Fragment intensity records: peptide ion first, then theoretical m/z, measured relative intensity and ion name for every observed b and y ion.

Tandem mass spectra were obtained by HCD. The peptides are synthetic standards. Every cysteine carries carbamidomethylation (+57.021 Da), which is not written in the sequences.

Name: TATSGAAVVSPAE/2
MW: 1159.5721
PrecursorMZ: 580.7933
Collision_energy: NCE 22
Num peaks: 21
148.0604 26 y1
173.0921 5 b2
219.0975 8 y2
274.1397 4 b3
316.1503 100 y3
403.1823 72 y4
418.1932 2 b5
489.2303 6 b6
502.2508 14 y5
560.2675 18 b7
601.3192 23 y6
659.3359 21 b8
672.3563 5 y7
743.3934 1 y8
758.4043 27 b9
800.4149 3 y9
845.4363 19 b10
887.4469 2 y10
942.4891 2 b11
988.4946 2 y11
1013.5262 11 b12

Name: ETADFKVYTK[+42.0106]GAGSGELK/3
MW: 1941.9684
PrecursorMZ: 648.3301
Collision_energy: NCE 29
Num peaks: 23
147.1128 13 y1
231.0975 11 b2
260.1969 17 y2
444.7429 12 y9^2
446.2609 6 y4
495.2667 6 y10^2
533.2930 10 y5
576.7984 2 y11^2
590.3144 43 y6
661.3515 27 y7
690.3801 14 y13^2
718.3730 100 y8
763.9143 16 y14^2
791.3934 7 b7
821.4278 12 y15^2
856.9464 19 y16^2
888.4785 18 y9
907.4702 2 y17^2
954.4567 5 b8
989.5262 14 y10
1055.5044 14 b9
1152.5895 16 y11
1251.6580 9 y12

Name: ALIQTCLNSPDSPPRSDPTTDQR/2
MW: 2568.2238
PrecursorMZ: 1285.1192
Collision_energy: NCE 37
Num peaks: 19
175.1190 13 y1
185.1284 6 b2
298.2125 4 b3
303.1775 100 y2
418.2045 2 y3
426.2711 2 b4
527.3188 2 b5
620.2998 2 y5
635.3127 3 y11^2
678.8287 27 y12^2
717.3526 98 y6
784.8686 2 y14^2
800.4335 1 b7
828.3846 2 y15^2
832.3795 2 y7
919.4116 2 y8
1001.5084 1 b9
1356.6503 6 y12
1852.8857 15 b17

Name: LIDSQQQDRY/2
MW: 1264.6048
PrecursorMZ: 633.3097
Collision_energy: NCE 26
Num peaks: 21
182.0812 2 y1
227.1754 63 b2
338.1823 13 y2
342.2024 28 b3
419.1961 2 y6^2
429.2344 6 b4
453.2092 14 y3
462.7121 3 y7^2
520.2256 9 y8^2
542.7727 10 b9^2
557.2930 5 b5
576.7676 11 y9^2
581.2678 18 y4
685.3515 3 b6
709.3264 23 y5
813.4101 1 b7
837.3849 9 y6
924.4170 23 y7
928.4371 1 b8
1039.4440 100 y8
1152.5280 6 y9